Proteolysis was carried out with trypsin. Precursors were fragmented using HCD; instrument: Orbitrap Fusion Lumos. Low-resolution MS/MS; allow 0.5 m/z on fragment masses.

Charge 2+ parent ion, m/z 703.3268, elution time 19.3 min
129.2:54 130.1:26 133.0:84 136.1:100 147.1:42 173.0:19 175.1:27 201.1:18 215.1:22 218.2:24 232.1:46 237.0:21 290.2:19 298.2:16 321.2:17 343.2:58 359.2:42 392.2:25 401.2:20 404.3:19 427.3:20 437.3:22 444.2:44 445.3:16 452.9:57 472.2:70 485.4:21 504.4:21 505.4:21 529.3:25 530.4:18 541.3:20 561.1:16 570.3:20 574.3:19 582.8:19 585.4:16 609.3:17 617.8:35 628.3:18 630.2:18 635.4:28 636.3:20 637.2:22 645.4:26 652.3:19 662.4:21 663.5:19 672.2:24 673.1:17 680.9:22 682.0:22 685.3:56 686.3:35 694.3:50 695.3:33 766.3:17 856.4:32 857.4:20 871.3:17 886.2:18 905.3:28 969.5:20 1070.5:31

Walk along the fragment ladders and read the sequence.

Precursor m/z 703.3268, charge 2+, neutral mass 1404.639 Da.

y fragments, read from the C-terminus, starting with one water and one proton (19.018):
y1 147.1: +128.1 = K/Q
y2 218.2: +71.1 = A
y3 321.2: +103.0 = C
y4 392.2: +71.0 = A
y5 529.3: +137.1 = H
y6 628.3: +99.0 = V
y8 856.4: +228.1 = a mass that would fit D + L/I, or E + V, or M + P, or N + N
y9 969.5: +113.1 = L/I
y10 1070.5: +101.0 = T
Mass difference, last y ion to MH+: 335.1 = unidentified residues

From a start of one proton (1.007), the b ions read from the N-terminal end:
b2 173.0: +172.0 = a mass that would fit A + T, or D + G
b4 437.3: +264.3 = a mass that would fit T + Y

From b 173.0, y 1070.5 and the neutral mass: 163.2 = Y

Together the steps give [172.0 Da]YTL[228.1 Da]VHACA(K/Q), with each open stretch written as its mass. Read L as L or I.

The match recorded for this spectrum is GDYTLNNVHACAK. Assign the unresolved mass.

172.0 Da is GD, whose residues add up to 172.048.
228.1 Da is NN, whose residues add up to 228.086.
Calculated mass 1404.646 Da; observed 1404.639 Da.

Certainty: 0.99
Peak annotations: y1-H2O (129.2), immonium Y (136.1), y1 (147.1), b2 (173.0), y2-NH3 (201.1), y2 (218.2), y3 (321.2), y4 (392.2), b4 (437.3), y9²⁺ (485.4), y5 (529.3), y6 (628.3), precursor-H2O²⁺ (694.3), y8 (856.4), y8 M+1 (857.4), y9 (969.5), y10 (1070.5)